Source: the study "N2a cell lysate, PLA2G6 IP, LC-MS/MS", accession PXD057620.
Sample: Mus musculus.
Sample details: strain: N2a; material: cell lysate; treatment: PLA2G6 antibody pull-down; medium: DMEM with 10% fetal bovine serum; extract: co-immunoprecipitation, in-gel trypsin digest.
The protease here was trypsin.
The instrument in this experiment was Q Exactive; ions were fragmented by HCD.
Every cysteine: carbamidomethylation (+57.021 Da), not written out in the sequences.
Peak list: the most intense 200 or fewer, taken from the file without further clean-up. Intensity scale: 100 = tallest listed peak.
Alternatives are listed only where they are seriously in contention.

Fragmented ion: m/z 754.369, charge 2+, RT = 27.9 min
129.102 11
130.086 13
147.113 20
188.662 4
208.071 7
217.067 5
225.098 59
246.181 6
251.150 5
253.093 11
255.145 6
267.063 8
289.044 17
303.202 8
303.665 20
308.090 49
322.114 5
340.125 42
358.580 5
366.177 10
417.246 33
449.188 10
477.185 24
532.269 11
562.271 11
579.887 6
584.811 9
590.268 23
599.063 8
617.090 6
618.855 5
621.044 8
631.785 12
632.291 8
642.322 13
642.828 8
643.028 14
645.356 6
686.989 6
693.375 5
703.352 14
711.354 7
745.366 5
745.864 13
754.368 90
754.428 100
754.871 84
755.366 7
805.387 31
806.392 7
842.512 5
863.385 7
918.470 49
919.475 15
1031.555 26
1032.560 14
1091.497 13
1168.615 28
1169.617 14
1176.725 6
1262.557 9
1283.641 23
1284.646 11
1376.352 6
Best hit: SHDHLLCLDGGGVK 99%
Modifications: only the fixed ones
Theoretical neutral mass: 1506.7249 Da
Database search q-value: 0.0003
Protein match: 85/88 kDa calcium-independent phospholipase A2 (Pla2g6, P97819)
Location: 477-490
Species: Mus musculus
Precursor neutral mass: 1506.723 Da
Residues whose order the peaks leave open: S1-H2
Labelled peaks:
y1 147.11
y2 246.18
y3 303.20
y5 417.25
y6 532.27
y7 645.36
y8 805.39
y9 918.47
y10 1031.56
y11 1168.62
y11^2 584.81
y12 1283.64
y12^2 642.32
b2 225.10
b3 340.13
b4 477.19
b5 590.27
b6 703.35
b7 863.39
b9 1091.50
b12 1262.56
b12^2 631.79
y1-18 129.10
y1-17 130.09
b3-18 322.11
a4 449.19
a5 562.27
precursor-18^2 745.37
precursor^2 754.37
HL internal 251.15
HD internal 253.09
DHL internal 366.18
b12^2 isotope 632.29
y12^2 isotope 642.83
precursor^2 isotope 754.87
precursor^2 2nd isotope 755.37
y8 isotope 806.39
y9 isotope 919.48
y10 isotope 1032.56
y11 isotope 1169.62
y12 isotope 1284.65